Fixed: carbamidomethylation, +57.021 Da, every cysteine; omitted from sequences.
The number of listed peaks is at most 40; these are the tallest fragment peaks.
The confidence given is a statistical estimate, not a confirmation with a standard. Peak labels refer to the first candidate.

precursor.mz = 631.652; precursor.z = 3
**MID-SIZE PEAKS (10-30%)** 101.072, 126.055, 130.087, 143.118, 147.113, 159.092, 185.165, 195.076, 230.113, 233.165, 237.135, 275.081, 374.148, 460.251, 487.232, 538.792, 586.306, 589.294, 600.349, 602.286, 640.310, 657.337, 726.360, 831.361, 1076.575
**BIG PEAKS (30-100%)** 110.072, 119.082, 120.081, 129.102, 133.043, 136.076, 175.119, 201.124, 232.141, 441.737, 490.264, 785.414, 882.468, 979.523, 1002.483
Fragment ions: 147.113 y1 | 460.251 y4 | 589.294 y5 | 785.414 y7 | 882.468 y8 | 441.737 y8^2+ | 979.523 y9 | 490.264 y9^2+ | 1076.575 y10 | 538.792 y10^2+ | 487.232 b4 | 586.306 b5 | 657.337 b6 | 129.102 y1-H2O | 130.087 y1-NH3 | 640.310 b6-NH3 | 185.165 a2 | 374.148 int. CNV | 101.072 Q immonium | 133.043 C(cam) immonium
Interpretation: VLCNVACPPPPVEGQQK [confident, 99%]
Share of listed intensity explained: 54% | Backbone bonds with an ion: 10 of 16 | Protein's organism: Homo sapiens | Neutral mass: 1891.934 Da | Residues whose order the peaks leave open: V1-N4, P11-V12, G14-Q16

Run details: The sample originates from Homo sapiens. The peptides result from digestion with trypsin. The spectra were recorded with HCD fragmentation.